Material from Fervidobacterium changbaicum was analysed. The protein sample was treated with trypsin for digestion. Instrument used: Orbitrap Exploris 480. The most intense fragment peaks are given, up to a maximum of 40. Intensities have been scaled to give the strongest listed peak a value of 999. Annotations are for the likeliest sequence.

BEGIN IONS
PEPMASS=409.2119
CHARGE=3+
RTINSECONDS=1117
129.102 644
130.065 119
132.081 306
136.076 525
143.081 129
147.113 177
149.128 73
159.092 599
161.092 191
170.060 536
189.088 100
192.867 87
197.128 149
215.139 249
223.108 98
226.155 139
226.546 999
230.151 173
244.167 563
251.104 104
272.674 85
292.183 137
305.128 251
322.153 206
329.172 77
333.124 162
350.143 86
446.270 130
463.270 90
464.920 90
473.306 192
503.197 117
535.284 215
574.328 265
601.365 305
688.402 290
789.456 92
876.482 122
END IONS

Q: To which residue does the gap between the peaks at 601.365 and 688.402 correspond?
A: The observed gap, 87.037, agrees with the residue mass of serine (S), 87.032.

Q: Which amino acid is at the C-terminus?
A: Lysine, K.

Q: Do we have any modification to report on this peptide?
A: No, there is none to report.

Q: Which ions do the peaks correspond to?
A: 147.113 y1; 244.167 y2; 473.306 y4; 272.674 y5++; 601.365 y6; 688.402 y7; 789.456 y8; 876.482 y9; 350.143 b2; 129.102 y1-H2O; 226.155 y2-H2O; 292.183 y6-H2O++; 322.153 a2; 136.076 imm Y; 159.092 imm W

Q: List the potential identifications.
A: WYSTSGATKPK
Posterior probability: 99%
Alternatives: -

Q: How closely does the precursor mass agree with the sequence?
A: A theoretical m/z of 409.2119 puts the error at 0.0 ppm.